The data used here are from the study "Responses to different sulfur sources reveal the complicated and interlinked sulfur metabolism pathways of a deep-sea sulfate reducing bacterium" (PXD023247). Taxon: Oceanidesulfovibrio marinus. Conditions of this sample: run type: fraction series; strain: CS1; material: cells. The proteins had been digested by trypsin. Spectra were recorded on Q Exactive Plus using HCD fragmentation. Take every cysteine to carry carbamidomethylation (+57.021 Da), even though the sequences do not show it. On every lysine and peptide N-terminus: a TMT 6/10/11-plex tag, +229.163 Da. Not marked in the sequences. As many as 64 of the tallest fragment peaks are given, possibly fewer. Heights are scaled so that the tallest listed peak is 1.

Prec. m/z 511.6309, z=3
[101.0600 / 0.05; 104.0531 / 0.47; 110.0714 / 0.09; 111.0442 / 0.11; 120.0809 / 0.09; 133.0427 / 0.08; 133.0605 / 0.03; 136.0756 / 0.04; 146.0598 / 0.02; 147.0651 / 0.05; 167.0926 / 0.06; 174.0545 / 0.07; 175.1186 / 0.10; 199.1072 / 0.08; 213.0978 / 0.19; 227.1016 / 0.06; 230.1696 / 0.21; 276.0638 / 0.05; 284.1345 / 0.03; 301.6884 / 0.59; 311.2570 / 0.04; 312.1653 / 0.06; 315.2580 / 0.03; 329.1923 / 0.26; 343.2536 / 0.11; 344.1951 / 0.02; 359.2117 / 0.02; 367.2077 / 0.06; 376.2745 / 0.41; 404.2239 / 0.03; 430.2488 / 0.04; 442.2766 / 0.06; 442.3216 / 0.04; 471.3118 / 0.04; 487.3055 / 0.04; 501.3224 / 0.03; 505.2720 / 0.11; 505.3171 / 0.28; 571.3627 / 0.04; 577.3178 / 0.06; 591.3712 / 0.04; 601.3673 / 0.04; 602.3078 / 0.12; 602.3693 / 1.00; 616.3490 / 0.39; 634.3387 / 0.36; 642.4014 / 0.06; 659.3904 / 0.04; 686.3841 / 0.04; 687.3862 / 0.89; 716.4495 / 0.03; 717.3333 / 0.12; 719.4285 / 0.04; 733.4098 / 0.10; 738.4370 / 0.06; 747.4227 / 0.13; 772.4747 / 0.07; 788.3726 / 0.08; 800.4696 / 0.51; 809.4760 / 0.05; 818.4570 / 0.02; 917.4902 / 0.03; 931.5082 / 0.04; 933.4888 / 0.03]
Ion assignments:
  602.3693 y3
  687.3862 b5
  301.6884 y3^2+
  800.4696 b6
  104.0531 imm. M
  376.2745 y1
  616.3490 b4
  505.3171 y2
  230.1696 whole tag
  343.2536 b1
  733.4098 y4
  199.1072 internal PE-CO
  772.4747 a6
  367.2077 y4^2+
  227.1016 internal PE
  931.5082 b7
  487.3055 y2-H2O
  659.3904 a5
  501.3224 b3
  315.2580 a1
Leading candidate: LSADAIMPEK
Est. probability: 0.99
Modifications: only the fixed ones | Calculated mass: 1531.8686 Da | Precursor mass error: +1.5 ppm | Bond coverage: 8 of 9 | Protein's organism: Oceanidesulfovibrio marinus | Measured neutral mass: 1531.871 Da
Likely also present: EAFGLADCLPGR [z=3] - y1 175.1186, y3 329.1923, b2 430.2488, y4 442.2766, b3 577.3178, y5 602.3078, b4 634.3387, y6 717.3333, b5 747.4227, y7 788.3726, b6 818.4570, b7 933.4888